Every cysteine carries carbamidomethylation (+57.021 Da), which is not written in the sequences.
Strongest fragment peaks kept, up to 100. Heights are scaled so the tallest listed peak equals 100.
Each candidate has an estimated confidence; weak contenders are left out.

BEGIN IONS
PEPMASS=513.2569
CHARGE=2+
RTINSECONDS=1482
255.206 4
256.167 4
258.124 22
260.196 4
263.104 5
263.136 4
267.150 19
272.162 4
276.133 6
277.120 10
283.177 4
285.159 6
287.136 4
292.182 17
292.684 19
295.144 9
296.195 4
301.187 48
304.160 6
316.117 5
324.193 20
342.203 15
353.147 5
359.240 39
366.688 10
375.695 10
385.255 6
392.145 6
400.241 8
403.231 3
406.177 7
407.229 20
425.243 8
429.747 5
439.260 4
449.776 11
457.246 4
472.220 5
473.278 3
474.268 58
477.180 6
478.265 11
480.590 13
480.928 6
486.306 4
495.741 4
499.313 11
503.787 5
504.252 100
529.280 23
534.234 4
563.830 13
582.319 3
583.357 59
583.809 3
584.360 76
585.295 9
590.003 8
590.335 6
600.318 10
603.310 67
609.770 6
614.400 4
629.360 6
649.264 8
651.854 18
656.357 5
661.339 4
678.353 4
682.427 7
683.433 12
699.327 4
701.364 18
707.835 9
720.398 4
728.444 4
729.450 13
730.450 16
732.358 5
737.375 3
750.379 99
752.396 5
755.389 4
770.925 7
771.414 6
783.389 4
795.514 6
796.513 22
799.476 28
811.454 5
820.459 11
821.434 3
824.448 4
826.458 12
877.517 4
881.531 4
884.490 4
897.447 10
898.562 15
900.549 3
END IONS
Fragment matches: y3 +LAR 359.240 | y4 +D 474.268 | y5 +E 603.310 | y6 +F 750.379 | y6++ 375.695 | y7 +F 897.447 | b2 +QF 276.133 | y5-H2O 585.295 | y6-H2O++ 366.688 | b2-H2O 258.124 | b3-NH3 406.177 | b4-H2O 534.234 | b5-H2O 649.264 | precursor-H2O++ 504.252 | internal-FED 392.145
Assignment: QFFEDLAR
Posterior probability: 99%
Mods: none
Formula: C47H68N12O14
Monoisotopic mass: 1024.4978 Da
Cleavages seen: 5 of 7
Protein match: histidine kinase (MXAN_2785, Q1D8M1)
Position in protein: 373-380
Protein's organism: Myxococcus xanthus
Neutral mass: 1024.499 Da
Order not shown by the fragments: L6-R8
Likely interfering peptide: EVLVPPTLR [z=2] - b3 342.203 | y4 486.306 | y5 583.357 | y6 682.427 | y7 795.514

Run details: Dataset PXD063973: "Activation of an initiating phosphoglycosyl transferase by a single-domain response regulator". The sample under study is from Myxococcus xanthus DK 1622. Conditions of this sample: strain: DK1622 background; material: cells. Proteolytic enzyme: trypsin. Instrument used: Orbitrap Exploris 480. Fragmentation used: HCD.